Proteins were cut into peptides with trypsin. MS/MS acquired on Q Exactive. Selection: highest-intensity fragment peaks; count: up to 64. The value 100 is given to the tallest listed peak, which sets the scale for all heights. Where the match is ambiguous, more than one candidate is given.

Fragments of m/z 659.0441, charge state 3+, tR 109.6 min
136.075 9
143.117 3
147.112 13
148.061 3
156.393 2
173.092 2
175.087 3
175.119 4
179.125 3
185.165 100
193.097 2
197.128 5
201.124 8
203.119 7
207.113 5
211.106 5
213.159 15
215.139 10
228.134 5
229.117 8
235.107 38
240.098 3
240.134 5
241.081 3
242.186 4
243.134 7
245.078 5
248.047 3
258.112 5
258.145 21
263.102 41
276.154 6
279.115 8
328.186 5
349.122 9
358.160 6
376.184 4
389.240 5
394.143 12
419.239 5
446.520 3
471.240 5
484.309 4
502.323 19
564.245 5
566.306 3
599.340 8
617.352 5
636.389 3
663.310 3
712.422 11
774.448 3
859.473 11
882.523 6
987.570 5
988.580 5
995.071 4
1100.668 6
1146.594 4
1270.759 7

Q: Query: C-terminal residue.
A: Lysine, i.e. K.

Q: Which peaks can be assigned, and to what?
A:
y_1 +K 147.112
y_2 +E 276.154
y_3 +L 389.240
y_4 +L 502.323
y_5 +D 617.352
y_7 +EL 859.473
y_8 +K 987.570
y_11 +GLL 1270.759
b_2 +VI 213.159
b_3 +D 328.186
y_2-H2O 258.145
y_4-H2O 484.309
y_5-H2O 599.340
y_6-H2O 712.422
a_2 185.165
int ID-CO 201.124
int EL-CO 215.139
int ID 229.117
int DF-CO 235.107
int LK 242.186
int EL 243.134
int DF 263.102
int FM 279.115
int ELD 358.160
int IDF 376.184
int DFM 394.143
int ELDL 471.240
y_8 isotope 988.580

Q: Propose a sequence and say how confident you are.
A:
#1 VIDFMVGLLKELDLLEK: secure, 99%

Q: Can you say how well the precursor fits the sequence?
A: Compared with the calculated m/z (659.0443), the error amounts to -0.3 ppm.